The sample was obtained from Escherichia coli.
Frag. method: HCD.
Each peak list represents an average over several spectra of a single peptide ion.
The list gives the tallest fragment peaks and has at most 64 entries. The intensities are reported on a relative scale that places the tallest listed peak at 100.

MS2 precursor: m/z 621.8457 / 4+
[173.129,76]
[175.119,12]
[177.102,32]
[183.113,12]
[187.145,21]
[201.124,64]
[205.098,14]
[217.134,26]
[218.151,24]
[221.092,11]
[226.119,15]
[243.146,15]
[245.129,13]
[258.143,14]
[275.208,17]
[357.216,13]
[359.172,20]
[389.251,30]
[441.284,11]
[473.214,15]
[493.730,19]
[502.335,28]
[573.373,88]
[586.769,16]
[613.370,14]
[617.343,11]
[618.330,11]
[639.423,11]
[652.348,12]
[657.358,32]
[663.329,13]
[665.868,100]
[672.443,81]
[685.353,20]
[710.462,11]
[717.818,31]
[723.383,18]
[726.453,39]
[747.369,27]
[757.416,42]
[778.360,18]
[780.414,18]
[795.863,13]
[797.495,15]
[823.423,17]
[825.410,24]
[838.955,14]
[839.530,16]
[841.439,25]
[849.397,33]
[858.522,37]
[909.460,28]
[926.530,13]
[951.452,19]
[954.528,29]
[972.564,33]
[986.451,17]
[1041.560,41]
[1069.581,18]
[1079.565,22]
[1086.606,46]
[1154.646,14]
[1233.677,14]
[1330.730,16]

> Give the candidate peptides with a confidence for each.
ISLGVKQLAEDPFNNWVALNKK (99%)

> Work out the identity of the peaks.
[(173.13, "a2"), (183.11, "b2-H2O"), (201.12, "b2"), (217.13, "int(PF-CO)"), (243.15, "int(NK)"), (245.13, "int(PF)"), (258.14, "int(SLG)"), (275.21, "y2"), (357.22, "int(SLGV)"), (359.17, "int(PFN)"), (389.25, "y3"), (441.28, "int(KQLA)"), (473.21, "int(PFNN)"), (502.34, "y4"), (573.37, "y5"), (617.34, "y10++"), (657.36, "y11-NH3++"), (665.87, "y11++"), (672.44, "y6"), (723.38, "y12++"), (726.45, "b7"), (823.42, "y14++"), (839.53, "b8"), (858.52, "y7"), (972.56, "y8"), (1069.58, "y9-NH3"), (1086.61, "y9"), (1154.65, "b11"), (1233.68, "y10"), (1330.73, "y11")]